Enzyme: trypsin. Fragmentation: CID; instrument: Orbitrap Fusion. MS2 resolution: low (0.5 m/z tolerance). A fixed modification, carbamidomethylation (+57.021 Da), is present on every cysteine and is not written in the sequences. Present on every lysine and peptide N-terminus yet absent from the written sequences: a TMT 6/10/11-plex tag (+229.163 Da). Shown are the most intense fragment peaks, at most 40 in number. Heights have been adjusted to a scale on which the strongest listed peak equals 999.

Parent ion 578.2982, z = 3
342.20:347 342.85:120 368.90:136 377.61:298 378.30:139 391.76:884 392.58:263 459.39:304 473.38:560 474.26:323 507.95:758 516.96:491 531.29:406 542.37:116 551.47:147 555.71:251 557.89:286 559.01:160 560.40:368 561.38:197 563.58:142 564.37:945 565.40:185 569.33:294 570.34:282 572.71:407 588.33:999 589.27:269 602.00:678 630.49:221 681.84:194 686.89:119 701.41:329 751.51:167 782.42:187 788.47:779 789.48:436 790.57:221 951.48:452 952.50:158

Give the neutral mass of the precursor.
1731.873 Da, i.e. (m/z − 1.00728) × 3.

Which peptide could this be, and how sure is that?
#1 SHDNVYSLGGLEGR [high]

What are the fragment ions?
mz,ion
474.26,y4
531.29,y5
588.33,y6
701.41,y7
788.47,y8
951.48,y9
569.33,b3
782.42,b5
391.76,b5 2+
473.38,b6 2+
516.96,b7 2+
602.00,b9 2+
630.49,b10 2+
686.89,b11 2+
751.51,b12 2+
507.95,b7-H2O 2+
589.27,y6 M+1
789.48,y8 M+1
952.50,y9 M+1

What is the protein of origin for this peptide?
Pleckstrin homology-like domain family B member 2 (PHLDB2, Q86SQ0), residues 157 to 170.

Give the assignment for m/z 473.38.
The m/z 473.38 peak is b6 2+, meaning the first 6 residues (SHDNVY), charge 2+.

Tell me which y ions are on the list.
y4, y5, y6, y7, y8 and y9.